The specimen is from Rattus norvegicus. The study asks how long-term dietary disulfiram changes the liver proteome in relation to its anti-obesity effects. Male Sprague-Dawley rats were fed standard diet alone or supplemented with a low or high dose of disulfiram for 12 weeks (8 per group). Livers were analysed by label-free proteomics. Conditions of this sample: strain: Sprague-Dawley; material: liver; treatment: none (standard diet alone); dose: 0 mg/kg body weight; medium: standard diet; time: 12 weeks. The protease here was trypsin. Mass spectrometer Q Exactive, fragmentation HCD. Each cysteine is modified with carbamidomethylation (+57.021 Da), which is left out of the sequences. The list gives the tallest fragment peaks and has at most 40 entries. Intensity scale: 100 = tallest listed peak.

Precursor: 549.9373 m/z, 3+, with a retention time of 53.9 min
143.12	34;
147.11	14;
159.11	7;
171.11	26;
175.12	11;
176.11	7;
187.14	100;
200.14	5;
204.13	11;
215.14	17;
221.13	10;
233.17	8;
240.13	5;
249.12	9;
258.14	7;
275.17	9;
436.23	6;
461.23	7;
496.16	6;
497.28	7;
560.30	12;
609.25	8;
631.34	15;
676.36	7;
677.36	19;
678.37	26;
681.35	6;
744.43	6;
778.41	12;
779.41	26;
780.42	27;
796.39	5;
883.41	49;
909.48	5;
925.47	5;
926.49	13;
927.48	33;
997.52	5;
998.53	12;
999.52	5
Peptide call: CSGEKEVNLAVENAK, probability 90%
Chemical formula: C67H114N20O26S
Theoretical neutral mass: 1646.7934 Da
Error: -2.0 ppm
Share of listed intensity explained: 10%
Bond coverage: 5 of 14
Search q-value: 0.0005
Protein: 4-trimethylaminobutyraldehyde dehydrogenase (Aldh9a1, Q9JLJ3)
Protein positions: 45-59
Protein's organism: Rattus norvegicus
Neutral mass: 1646.790 Da
Ions assigned: 147.11 y1, 461.23 y4, 560.30 y5, 631.34 y6, 744.43 y7, 200.14 y2-H2O